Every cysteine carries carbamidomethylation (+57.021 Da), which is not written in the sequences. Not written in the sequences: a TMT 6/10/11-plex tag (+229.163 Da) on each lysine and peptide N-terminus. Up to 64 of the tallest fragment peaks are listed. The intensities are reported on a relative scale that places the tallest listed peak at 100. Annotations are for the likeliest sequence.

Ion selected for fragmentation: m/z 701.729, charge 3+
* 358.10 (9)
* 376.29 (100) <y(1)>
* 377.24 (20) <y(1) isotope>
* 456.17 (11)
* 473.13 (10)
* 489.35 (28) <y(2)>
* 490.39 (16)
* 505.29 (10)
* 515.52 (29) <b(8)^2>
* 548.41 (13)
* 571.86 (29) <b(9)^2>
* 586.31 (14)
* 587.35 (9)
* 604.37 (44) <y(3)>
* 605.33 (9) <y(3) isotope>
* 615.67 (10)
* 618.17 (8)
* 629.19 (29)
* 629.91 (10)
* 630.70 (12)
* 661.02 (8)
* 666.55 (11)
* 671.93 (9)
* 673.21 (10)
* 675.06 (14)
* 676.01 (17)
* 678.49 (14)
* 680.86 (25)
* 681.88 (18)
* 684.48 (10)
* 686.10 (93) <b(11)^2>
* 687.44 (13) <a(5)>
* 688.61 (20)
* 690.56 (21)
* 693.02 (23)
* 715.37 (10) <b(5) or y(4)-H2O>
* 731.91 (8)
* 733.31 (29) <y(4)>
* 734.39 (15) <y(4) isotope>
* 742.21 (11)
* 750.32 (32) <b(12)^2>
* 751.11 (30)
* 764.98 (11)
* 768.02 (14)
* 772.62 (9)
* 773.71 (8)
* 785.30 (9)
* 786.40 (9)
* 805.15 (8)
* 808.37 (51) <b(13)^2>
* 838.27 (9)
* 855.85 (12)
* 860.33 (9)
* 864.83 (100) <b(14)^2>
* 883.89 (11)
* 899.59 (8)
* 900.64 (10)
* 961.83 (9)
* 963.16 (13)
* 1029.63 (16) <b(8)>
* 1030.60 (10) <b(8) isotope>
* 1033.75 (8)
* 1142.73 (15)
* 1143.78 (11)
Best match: LISGDNAEIDLEDLK (high, 90%)
Elemental formula: C86[13C]8H157N19[15N]2O32
Explained intensity: 52%
Bonds covered: 6 of 14
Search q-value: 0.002
Organism: Homo sapiens

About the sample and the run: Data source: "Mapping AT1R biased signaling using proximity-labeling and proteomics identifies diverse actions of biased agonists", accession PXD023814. The sample was obtained from Homo sapiens. Recorded for this sample: material: cells (streptavidin-enriched proximity-labeled proteins); genotype: doxycycline-inducible AT1R-APEX overexpression; extract: biotin-streptavidin enrichment; method: TMT multiplexed labeling, Orbitrap. The peptides result from digestion with trypsin. Fragmentation by CID. MS2 resolution: low (0.5 m/z tolerance).